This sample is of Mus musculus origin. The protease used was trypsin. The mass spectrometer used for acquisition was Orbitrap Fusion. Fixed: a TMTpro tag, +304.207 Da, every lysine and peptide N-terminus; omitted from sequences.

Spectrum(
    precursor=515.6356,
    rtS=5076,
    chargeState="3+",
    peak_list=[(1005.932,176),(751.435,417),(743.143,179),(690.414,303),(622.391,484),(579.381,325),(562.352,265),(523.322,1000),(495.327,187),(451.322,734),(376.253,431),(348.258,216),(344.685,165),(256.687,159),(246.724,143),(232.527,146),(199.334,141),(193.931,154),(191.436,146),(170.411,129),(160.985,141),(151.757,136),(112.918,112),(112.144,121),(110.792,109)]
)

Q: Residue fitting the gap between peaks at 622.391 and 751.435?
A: Peak-to-peak difference 129.044; matches glutamate (E), residue mass 129.043.

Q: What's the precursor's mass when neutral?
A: Computed: 1543.885 Da. Method: (m/z − 1.00728) × 3.

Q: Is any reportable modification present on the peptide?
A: Nope.

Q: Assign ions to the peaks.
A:
ion	m/z
y1 +K	451.32
y2 +Q	579.38
b1 +A	376.25
b2 +F	523.32
b3 +V	622.39
b4 +E	751.44
y2-NH3	562.35
y3-NH3	690.41
a1	348.26
a2	495.33

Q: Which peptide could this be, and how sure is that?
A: AFVESQQK
P(correct): 99%
Not ruled out: none close

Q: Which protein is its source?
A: Microtubule-actin cross-linking factor 1, isoforms 1/2/3/4 (Macf1, Q9QXZ0), residues 1359 to 1366.

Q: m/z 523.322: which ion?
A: m/z 523.322 is identified as b2, representing the first 2 residues (AF), charge 1+.

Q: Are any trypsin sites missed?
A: No.

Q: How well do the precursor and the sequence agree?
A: -0.4 ppm, based on a calculated m/z of 515.6358.